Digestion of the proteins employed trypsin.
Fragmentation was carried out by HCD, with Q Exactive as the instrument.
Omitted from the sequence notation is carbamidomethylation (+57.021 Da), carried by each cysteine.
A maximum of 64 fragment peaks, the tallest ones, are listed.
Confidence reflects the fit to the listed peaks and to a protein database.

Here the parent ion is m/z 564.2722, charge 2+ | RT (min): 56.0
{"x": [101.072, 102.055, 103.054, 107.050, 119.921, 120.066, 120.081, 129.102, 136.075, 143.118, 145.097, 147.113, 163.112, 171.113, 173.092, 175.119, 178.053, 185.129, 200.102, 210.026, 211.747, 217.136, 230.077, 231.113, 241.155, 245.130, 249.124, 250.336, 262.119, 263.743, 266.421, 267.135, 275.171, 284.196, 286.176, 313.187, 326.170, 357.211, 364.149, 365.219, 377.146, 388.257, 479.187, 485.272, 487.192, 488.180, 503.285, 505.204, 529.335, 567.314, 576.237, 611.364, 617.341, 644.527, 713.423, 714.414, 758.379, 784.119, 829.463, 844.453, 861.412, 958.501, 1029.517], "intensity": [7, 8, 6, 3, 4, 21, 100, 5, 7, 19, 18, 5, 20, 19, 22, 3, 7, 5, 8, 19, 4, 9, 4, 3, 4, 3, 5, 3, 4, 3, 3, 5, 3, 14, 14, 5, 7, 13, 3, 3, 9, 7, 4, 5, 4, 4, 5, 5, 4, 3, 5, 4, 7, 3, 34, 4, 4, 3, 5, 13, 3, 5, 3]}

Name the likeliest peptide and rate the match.
TALAQFNDFT
Reliability: 0.99

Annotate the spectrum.
120.081 [imm F], 173.092 [b2], 120.066 [y1], 145.097 [a2], 286.176 [b3], 357.211 [b4], 377.146 [int FND], 102.055 [y1-18], 101.072 [imm Q], 313.187 [int LAQ], 485.272 [b5], 505.204 [int QFND], 267.135 [y2], 249.124 [y2-18], 861.412 [b8], 364.149 [y3-18]
Further peaks fit a co-eluting peptide: GLIMPLDLGAK (2+, m/z 564.33): 147.113 [y1], 171.113 [b2], 275.171 [y3], 284.196 [b3], 388.257 [y4], 503.285 [y5], 713.423 [y7]